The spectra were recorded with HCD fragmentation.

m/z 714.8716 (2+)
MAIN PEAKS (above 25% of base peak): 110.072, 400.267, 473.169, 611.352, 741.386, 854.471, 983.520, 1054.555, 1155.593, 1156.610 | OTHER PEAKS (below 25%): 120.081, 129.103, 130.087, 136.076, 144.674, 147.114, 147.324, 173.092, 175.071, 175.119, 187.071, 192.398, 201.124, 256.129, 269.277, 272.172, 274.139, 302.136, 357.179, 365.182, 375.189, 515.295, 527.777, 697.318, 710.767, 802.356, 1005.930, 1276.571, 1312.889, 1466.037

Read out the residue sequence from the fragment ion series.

The 2+ precursor ion, m/z 714.8716, has neutral mass 1427.729 Da.

y-ion series, C-terminus onward, starting at 19.018 (water plus a proton):
y1 175.119: +156.101 = R
y2 272.172: +97.053 = P
y3 400.267: +128.095 = K
y4 515.295: +115.028 = D
y6 741.386: +226.091 = a gap that may be E + P (this step gives no order)
y7 854.471: +113.085 = L/I
y8 983.520: +129.049 = E
y9 1054.555: +71.035 = A
y10 1155.593: +101.038 = T
Step from the final y ion to the whole peptide (MH+): 273.14 = an unresolved gap

Stepping through the b ions from the N-terminus, beginning from a proton (1.007):
b2 175.071: +174.064 = maybe S + S
b3 274.139: +99.068 = V
b4 375.189: +101.050 = T

The steps fix <gap 174.064>VTAEL<gap 226.091>DKPR, where a mass stands for residues that they leave open. Each L may be isoleucine.

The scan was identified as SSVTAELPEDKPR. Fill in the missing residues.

174.064 = SS (calculated 174.064)
226.091 = PE (calculated 226.095)
Total: 1427.726 Da calculated, 1427.729 Da from the precursor.

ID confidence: 99%
What each peak is:
- int TA, 173.092
- b2, 175.071
- y1, 175.119
- int VT, 201.124
- b3-H2O, 256.129
- y2, 272.172
- b3, 274.139
- int TAE, 302.136
- b4-H2O, 357.179
- b4, 375.189
- y3, 400.267
- y4, 515.295
- y9 2+, 527.777
- y6, 741.386
- y7, 854.471
- y8, 983.520
- y9, 1054.555
- y10, 1155.593